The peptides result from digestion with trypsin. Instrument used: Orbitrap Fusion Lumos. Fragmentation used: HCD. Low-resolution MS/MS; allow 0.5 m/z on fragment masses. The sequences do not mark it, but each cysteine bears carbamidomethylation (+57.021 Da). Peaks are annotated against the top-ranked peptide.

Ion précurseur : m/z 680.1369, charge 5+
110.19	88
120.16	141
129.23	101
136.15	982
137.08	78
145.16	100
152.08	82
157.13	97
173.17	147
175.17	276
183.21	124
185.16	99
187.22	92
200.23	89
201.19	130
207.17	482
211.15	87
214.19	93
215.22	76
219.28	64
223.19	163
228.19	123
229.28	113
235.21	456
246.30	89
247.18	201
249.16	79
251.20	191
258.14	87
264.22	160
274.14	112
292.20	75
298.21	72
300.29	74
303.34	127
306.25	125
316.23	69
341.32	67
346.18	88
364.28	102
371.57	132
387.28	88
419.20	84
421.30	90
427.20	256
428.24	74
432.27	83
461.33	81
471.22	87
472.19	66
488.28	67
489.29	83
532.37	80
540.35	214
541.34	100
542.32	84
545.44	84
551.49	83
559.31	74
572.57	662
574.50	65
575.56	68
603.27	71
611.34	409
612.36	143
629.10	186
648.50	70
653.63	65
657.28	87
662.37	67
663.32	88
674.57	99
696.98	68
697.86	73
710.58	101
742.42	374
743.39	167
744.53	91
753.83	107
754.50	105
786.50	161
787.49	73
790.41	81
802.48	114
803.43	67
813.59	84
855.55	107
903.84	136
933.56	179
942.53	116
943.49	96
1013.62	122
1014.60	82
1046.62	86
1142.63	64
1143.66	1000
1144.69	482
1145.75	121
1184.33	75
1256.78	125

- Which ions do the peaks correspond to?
  110.19 imm(H), 136.15 imm(Y), 157.13 y1-H2O, 175.17 y1, 214.19 y3²⁺, 264.22 a2, 274.14 b2-H2O, 292.20 b2, 306.25 y5²⁺, 387.28 b3-H2O, 427.20 y3, 488.28 b4-H2O, 489.29 b4-NH3, 540.35 y4, 541.34 y4 M+1, 559.31 b5-H2O, 611.34 y5, 612.36 y5 M+1, 696.98 y12²⁺, 742.42 y6, 743.39 y6 M+1, 786.50 b7-H2O, 855.55 y7, 942.53 y8, 1013.62 y9 or b9-NH3, 1046.62 b17²⁺, 1142.63 y10

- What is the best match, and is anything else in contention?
  QYITALNIIHYMHDKYSYEASLMALHDR
Reliability: 0.99

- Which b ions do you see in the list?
  b2 and b17.

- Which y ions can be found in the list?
  y1, y3, y4, y5, y6, y7, y8, y10 and y12.

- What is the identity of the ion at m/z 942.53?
  mz=942.53; ion=y8; description=the last 8 residues (SLMALHDR), charge 1+

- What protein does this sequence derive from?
  Formate acetyltransferase 1 (pflB, P09373), residues 490 to 517.